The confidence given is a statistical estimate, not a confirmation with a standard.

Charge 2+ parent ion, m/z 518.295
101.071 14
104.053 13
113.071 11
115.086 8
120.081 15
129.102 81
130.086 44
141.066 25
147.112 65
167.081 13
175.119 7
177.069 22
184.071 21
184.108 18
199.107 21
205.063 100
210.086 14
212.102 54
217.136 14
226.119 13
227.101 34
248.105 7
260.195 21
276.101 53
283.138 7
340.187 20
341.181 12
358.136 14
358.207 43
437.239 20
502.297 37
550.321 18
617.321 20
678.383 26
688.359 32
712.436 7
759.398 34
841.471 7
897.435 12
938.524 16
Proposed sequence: PPELIQPNK - very strong, 99%
Molecular formula: C47H78N12O14 | Calculated mass: 1034.5760 Da | Explained intensity: 37% | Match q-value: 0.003 | Order not fixed by the main ion series: P7-N8
Fragment ions: {"Imm-Q": 101.07, "y1-H2O": 129.10, "y1-NH3": 130.09, "y1": 147.11, "internal-PEL": 340.19, "y3-NH3": 341.18, "y3": 358.21, "b4": 437.24, "b5": 550.32, "b6": 678.38, "y6": 712.44, "y7": 841.47, "y8": 938.52}

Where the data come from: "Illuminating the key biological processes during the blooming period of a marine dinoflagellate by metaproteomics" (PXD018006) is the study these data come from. The sample derives from Prorocentrum donghaiense. Metaproteomic comparison of field-collected cells of the bloom-forming marine dinoflagellate Prorocentrum donghaiense at non-bloom, mid-bloom and late-bloom stages, asking how high biomass growth is sustained under low CO2 and inorganic nutrients. The deposited runs appear to be high-pH fractions of peptide samples. Recorded for this sample: material: cells (field phytoplankton); setting: coastal sea, dinoflagellate bloom area; extract: tryptic peptides, high-pH reversed-phase fraction. The sample was digested using trypsin. Mass spectrometer Q Exactive HF, fragmentation HCD.